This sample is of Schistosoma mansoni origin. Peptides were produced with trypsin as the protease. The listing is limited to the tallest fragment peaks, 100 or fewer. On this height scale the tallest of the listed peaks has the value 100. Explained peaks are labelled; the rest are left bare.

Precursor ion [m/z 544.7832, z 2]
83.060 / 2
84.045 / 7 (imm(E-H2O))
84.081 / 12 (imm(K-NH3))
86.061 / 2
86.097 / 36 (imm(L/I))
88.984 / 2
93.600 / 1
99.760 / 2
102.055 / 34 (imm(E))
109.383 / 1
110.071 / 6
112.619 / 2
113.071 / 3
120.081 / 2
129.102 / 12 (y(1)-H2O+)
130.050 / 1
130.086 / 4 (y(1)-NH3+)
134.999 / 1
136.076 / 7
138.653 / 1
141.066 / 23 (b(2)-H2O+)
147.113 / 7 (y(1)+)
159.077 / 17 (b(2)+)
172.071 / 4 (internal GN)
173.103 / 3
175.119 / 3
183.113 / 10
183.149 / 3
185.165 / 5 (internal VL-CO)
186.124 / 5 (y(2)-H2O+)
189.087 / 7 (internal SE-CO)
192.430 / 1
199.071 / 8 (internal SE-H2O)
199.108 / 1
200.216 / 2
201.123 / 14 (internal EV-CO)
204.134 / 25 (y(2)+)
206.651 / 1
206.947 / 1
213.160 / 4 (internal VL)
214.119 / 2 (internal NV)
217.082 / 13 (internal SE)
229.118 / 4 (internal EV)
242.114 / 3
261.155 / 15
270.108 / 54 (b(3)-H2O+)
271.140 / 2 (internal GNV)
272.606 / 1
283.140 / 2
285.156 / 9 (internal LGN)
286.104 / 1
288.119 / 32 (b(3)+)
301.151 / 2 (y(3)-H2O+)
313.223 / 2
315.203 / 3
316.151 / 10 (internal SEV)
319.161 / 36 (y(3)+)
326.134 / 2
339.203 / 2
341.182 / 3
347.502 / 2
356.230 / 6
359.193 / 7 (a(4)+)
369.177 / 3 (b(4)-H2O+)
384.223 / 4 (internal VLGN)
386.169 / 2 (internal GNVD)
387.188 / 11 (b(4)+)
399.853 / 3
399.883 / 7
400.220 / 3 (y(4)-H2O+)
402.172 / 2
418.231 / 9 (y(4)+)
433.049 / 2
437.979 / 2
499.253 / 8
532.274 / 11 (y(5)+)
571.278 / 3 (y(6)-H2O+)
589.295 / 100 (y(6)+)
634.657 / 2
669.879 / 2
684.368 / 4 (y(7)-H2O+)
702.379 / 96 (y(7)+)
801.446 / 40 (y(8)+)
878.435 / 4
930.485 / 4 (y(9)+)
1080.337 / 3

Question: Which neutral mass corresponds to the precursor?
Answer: It is 1087.552 Da, since (m/z − 1.00728) × 2 gives that value.

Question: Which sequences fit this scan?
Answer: ASEVLGNVDGK
Match confidence: high, 99%

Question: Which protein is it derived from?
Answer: Major vault protein (A0A5K4F4G0), residues 860 to 870; the same sequence is also encoded elsewhere (other genes: 1).